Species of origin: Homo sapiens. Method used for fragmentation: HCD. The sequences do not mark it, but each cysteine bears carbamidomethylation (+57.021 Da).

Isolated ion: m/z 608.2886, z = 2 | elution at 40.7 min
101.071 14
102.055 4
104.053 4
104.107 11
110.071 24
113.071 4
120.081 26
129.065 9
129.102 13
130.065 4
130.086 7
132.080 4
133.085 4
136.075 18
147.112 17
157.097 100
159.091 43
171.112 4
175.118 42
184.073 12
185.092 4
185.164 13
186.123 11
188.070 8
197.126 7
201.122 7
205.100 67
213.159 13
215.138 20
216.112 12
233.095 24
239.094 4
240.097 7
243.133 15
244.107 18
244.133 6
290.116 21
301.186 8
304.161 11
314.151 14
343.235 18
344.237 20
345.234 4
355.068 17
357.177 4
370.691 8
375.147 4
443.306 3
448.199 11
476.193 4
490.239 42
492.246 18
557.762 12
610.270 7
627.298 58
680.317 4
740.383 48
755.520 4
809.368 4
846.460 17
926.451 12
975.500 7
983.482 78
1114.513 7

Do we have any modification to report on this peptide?
No, there is none to report.

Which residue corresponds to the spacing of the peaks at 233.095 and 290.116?
The match is glycine (G): gap 57.021, residue mass 57.021.

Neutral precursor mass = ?
The neutral mass is 1214.563 Da, from (m/z − 1.00728) × 2.

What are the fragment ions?
imm. E 102.06 | imm. M 104.05 | imm. H 110.07 | imm. W 159.09 | y1 175.12 | a2 205.10 | int(GW-28) 216.11 | b2 233.10 | int(GW) 244.11 | b3 290.12 | y2 304.16 | y4(2+) 314.15 | y5(2+) 370.69 | int(MGW) 375.15 | a4 448.20 | b4 476.19 | y3 490.24 | y7(2+) 492.25 | y8(2+) 557.76 | y4-17 610.27 | y4 627.30 | y5 740.38 | y6 926.45 | y7 983.48 | y8 1114.51

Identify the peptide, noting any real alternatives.
TMGWLHWER (prob. 99%)

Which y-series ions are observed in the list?
y1, y2, y3, y4, y5, y6, y7 and y8.

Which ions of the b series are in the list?
b2, b3 and b4.

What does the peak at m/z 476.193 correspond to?
The peak at m/z 476.193 belongs to b4, i.e. the first 4 residues (TMGW), charge 1+.

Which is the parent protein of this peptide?
Alpha-galactosidase A (GLA, P06280), residues 41 to 49.